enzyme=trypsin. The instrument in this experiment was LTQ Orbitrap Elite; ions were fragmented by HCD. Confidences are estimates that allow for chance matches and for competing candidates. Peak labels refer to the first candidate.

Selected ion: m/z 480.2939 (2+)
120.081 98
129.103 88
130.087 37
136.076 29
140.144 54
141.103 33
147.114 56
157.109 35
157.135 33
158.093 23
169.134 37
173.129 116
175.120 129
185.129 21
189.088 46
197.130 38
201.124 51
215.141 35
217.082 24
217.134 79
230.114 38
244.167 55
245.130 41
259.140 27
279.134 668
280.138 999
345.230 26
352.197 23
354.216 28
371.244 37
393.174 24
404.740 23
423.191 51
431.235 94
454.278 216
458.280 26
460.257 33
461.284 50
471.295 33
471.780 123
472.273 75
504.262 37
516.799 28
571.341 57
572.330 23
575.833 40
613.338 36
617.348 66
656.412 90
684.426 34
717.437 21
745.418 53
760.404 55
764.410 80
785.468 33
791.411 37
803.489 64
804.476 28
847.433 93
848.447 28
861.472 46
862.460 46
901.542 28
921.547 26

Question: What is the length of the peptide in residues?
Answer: 8 residues in total.

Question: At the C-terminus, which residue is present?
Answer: R (arginine).

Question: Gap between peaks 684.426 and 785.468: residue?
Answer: The distance between the peaks is 101.042, which fits the residue mass of threonine (T), 101.048.

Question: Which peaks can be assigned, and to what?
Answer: 175.12 -> y1 +R, 656.41 -> y6, 803.49 -> y7 +F, 472.27 -> b4, 571.34 -> b5 +V, 684.43 -> b6 +I, 785.47 -> b7 +T, 157.11 -> y1-H2O, 158.09 -> y1-NH3, 259.14 -> y2-NH3, 371.24 -> y3-H2O, 471.30 -> precursor-H2O^2, 471.78 -> precursor-NH3^2, 120.08 -> imm(F)

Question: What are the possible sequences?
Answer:
  RFPAVITR (near certain)